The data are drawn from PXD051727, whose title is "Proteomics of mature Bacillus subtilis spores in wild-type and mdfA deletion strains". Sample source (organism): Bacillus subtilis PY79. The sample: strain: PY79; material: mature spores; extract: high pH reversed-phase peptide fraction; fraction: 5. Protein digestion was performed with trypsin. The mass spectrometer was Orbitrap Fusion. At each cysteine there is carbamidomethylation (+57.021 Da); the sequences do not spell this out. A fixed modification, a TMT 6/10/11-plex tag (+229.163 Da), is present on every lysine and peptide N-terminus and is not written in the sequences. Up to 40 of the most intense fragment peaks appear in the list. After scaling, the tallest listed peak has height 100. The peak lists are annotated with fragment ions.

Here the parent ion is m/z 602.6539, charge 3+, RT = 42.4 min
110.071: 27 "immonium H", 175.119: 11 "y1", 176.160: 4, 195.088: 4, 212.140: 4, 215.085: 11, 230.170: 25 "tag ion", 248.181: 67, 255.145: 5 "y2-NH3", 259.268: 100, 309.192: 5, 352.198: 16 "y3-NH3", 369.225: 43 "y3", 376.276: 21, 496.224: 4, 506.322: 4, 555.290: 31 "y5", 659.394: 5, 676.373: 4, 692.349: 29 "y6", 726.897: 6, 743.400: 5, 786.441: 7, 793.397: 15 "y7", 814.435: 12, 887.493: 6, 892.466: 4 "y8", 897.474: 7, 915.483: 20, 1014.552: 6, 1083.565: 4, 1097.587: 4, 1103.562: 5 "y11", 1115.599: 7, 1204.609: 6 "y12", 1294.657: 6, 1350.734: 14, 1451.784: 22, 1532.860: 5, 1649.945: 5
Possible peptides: {"CVITGAT[-18.0106]VTHGEPPR": "75%", "CVIT[-18.0106]GATVTHGEPPR": "10%"}
Too few site-determining ions to place the modification firmly.
Precursor neutral mass: 1804.940 Da